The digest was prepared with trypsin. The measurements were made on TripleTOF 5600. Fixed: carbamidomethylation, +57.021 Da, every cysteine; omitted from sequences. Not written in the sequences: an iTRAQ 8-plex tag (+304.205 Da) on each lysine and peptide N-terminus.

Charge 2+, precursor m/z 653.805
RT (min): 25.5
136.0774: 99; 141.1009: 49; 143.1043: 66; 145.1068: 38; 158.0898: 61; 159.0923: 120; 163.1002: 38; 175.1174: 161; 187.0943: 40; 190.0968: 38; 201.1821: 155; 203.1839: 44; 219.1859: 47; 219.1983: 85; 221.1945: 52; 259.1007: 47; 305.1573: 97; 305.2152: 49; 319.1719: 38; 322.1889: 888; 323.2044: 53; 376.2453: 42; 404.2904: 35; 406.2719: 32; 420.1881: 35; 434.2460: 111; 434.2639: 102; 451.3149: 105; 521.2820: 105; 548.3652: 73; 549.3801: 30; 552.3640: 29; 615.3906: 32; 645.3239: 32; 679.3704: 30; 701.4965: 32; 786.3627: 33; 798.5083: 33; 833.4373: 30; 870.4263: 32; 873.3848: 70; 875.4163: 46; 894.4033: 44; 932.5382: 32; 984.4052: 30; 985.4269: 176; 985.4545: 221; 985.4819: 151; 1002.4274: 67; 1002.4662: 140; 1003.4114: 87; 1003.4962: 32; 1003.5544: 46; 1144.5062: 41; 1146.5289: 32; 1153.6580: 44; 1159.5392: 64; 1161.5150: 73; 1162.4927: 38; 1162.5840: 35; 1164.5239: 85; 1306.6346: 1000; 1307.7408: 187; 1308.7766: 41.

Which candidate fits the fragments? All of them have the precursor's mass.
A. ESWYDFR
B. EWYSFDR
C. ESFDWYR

ESWYDFR, choice A. Tally of matched b and y ions: 8 for A, 4 for B and 5 for C.

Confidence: 0.99
Peak labels: 175.1174 [y1], 322.1889 [y2], 786.3627 [y5], 873.3848 [y6], 434.2639 [b1], 521.2820 [b2], 870.4263 [b4], 985.4545 [b5], 158.0898 [y1-NH3], 305.1573 [y2-NH3], 420.1881 [y3-NH3], 406.2719 [a1], 679.3704 [a3], 645.3239 [prec-NH3²⁺], 1306.6346 [prec], 136.0774 [immonium Y], 159.0923 [immonium W], 305.2152 [whole tag]